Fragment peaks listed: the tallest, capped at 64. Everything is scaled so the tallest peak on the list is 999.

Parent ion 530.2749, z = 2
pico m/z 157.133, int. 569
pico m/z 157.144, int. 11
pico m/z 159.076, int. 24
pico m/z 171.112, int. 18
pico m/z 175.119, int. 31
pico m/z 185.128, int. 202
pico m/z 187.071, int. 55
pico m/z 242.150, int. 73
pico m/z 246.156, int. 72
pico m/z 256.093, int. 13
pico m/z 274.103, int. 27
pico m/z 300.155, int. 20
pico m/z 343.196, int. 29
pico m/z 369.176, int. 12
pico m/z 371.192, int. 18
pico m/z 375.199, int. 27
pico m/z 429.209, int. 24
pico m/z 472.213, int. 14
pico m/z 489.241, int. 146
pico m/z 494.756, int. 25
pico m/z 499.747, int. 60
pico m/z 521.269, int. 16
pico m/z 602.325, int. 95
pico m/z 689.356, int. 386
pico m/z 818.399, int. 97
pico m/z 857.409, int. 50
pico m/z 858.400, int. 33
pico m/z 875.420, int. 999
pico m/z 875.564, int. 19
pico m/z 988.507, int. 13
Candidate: ALGESINEAR - very high, 99%
Modified residues: none
Calculated mass: 1058.5356 Da
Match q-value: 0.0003
Precursor neutral mass: 1058.535 Da
Fragment assignments:
157.133 → a2+
159.076 → internal GE-CO
171.112 → internal LG
175.119 → y1+
185.128 → b2+
187.071 → internal GE
242.150 → b3+
246.156 → y2+
256.093 → internal GES-H2O
274.103 → internal GES
300.155 → internal LGE
343.196 → a4+
371.192 → b4+
375.199 → y3+
429.209 → y8-H2O++
472.213 → y4-NH3+
489.241 → y4+
494.756 → y9++
521.269 → parent-H2O++
602.325 → y5+
689.356 → y6+
818.399 → y7+
857.409 → y8-H2O+
858.400 → y8-NH3+
875.420 → y8+
988.507 → y9+

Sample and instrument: Precursors were fragmented using HCD; instrument: Orbitrap Fusion ETD. The peptides are synthetic standards.